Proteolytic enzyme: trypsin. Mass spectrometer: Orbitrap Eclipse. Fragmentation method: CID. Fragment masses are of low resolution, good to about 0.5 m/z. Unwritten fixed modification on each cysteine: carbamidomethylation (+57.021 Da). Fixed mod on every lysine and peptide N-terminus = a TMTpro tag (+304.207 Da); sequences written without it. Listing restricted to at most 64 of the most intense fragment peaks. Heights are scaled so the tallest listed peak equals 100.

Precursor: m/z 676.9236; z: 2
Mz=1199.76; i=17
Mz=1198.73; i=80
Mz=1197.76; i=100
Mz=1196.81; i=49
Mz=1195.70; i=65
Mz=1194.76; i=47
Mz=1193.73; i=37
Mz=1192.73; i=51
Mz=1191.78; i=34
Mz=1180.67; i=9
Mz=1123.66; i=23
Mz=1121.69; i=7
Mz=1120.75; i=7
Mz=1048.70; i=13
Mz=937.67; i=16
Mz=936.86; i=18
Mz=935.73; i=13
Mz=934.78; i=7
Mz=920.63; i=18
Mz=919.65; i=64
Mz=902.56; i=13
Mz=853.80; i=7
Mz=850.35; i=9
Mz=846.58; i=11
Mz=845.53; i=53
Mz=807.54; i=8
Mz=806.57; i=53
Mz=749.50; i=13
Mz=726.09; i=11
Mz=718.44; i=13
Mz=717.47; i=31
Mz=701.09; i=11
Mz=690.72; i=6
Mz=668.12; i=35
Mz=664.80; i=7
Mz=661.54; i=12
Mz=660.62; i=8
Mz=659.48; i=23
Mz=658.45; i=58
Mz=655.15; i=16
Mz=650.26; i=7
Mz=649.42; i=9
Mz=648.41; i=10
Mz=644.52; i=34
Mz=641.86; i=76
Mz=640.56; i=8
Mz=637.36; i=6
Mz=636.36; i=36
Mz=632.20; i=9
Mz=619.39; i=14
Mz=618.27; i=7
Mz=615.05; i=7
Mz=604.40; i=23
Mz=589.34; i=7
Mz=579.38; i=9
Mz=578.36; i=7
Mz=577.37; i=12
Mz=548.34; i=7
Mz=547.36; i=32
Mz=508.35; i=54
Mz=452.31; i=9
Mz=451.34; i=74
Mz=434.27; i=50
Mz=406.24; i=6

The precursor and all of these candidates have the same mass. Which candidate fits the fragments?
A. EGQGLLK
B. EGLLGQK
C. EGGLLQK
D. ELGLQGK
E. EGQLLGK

ELGLQGK, candidate D.

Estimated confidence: secure
Annotation:
mz,ion
451.34,y1
508.35,y2
636.36,y3
749.50,y4
806.57,y5
919.65,y6
434.27,b1
547.36,b2
604.40,b3
717.47,b4
845.53,b5
902.56,b6
619.39,y3-NH3
406.24,a1
668.12,precursor-H2O²⁺
452.31,y1 M+1
548.34,b2 M+1
637.36,y3 M+1
718.44,b4 M+1
807.54,y5 M+1
846.58,b5 M+1
920.63,y6 M+1